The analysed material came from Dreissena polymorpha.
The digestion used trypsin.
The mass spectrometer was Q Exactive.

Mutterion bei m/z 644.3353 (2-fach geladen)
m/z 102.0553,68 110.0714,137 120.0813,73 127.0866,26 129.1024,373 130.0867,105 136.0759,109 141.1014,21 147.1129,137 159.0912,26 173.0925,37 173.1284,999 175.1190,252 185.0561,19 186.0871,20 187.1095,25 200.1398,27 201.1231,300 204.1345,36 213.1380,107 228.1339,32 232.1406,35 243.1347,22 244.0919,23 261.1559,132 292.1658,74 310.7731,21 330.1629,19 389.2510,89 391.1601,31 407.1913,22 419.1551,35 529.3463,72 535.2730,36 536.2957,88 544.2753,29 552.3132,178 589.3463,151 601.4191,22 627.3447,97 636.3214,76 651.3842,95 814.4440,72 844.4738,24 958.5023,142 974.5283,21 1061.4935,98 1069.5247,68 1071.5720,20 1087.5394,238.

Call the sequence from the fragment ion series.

Precursor m/z 644.3353, charge 2+, neutral mass 1286.656 Da.

For the y series, read from the C-terminus and start from water plus a proton (19.018):
y1 147.1129: +128.0951 = K
y2 204.1345: +57.0216 = G
y3 261.1559: +57.0214 = G
y4 389.2510: +128.0951 = K
y5 552.3132: +163.0622 = Y
y6 651.3842: +99.0710 = V
y7 814.4440: +163.0598 = Y
y9 958.5023: +144.0583 = maybe G + S; order not shown
y10 1087.5394: +129.0371 = E
End of the y ladder to MH+: 200.12 = maybe L/I + S, or T + V; order not shown

Reading from the N-terminal end, the b series starts at a proton (1.007):
b2 201.1231: +200.1158 = maybe L/I + S, or T + V; order not shown
b3 330.1629: +129.0398 = E

The steps fix (200.1158 Da)E(144.0583 Da)YVYKGGK, where a mass stands for residues that they leave open.

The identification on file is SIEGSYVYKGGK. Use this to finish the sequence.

SI accounts for the 200.1158 gap (calc. 200.116).
GS accounts for the 144.0583 gap (calc. 144.053).
The peptide's calculated mass is 1286.651 Da.

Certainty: near certain, 99%
Fragment ions: imm E at 102.0553, y1-18 at 129.1024, y1-17 at 130.0867, imm Y at 136.0759, y1 at 147.1129, a2 at 173.1284, y2-17 at 187.1095, b2 at 201.1231, y2 at 204.1345, int(IE) at 243.1347, y3 at 261.1559, int(YK) at 292.1658, b3 at 330.1629, y4 at 389.2510, int(GSYV) at 407.1913, y10-18^2 at 535.2730, y10^2 at 544.2753, y5 at 552.3132, y6 at 651.3842, y7 at 814.4440, y9 at 958.5023, y10-18 at 1069.5247, y10 at 1087.5394